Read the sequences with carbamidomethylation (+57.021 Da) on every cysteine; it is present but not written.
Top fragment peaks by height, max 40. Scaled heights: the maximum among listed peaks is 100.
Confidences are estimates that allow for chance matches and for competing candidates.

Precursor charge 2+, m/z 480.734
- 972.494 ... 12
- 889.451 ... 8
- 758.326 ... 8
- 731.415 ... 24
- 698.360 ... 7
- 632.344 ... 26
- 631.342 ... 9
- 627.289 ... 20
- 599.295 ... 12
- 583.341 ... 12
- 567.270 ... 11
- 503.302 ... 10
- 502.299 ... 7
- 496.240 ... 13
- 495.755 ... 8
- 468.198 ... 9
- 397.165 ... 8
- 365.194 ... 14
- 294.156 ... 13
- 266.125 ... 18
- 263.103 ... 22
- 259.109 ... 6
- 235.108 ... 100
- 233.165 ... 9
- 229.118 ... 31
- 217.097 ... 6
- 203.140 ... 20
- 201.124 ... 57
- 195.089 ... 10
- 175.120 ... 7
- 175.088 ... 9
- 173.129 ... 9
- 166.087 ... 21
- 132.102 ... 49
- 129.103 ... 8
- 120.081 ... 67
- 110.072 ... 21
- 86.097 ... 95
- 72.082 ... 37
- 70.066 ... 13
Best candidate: DFVGHAMAL - 98%
Mods: none
Calculated mass: 959.4535 Da
Matched intensity: 61%
Cleavages seen: 5 of 8
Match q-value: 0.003
Termini: one end was not made by the enzyme
Residues whose order the peaks leave open: D1-F2, G4-A6
Peak labels:
ion	m/z
a2	235.11
immonium L/I	86.10
immonium F	120.08
y1	132.10
immonium V	72.08
b2	263.10
immonium H	110.07
b6	627.29
y2	203.14
int(GHA)	266.13
int(VGHA)	365.19
int(VGH)	294.16
y6	599.30
int(GH)	195.09
b7	758.33
int(GHAM)	397.17
y7	698.36

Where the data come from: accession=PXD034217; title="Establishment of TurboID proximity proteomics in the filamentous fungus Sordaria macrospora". The sample comes from Sordaria macrospora. Sample conditions: material: mycelium; medium: Sordaria Westergaard's medium with 50 nM biotin and 40 mg/L arginine; time: 4 days growth; treatment: biotin boost 10 µM, 30 min; extract: biotin affinity purification (Strep-Tactin). Proteolytic enzyme: trypsin. Measurements were performed with Q Exactive HF as the instrument. The software merged each recognised isotope cluster into one peak at charge 1.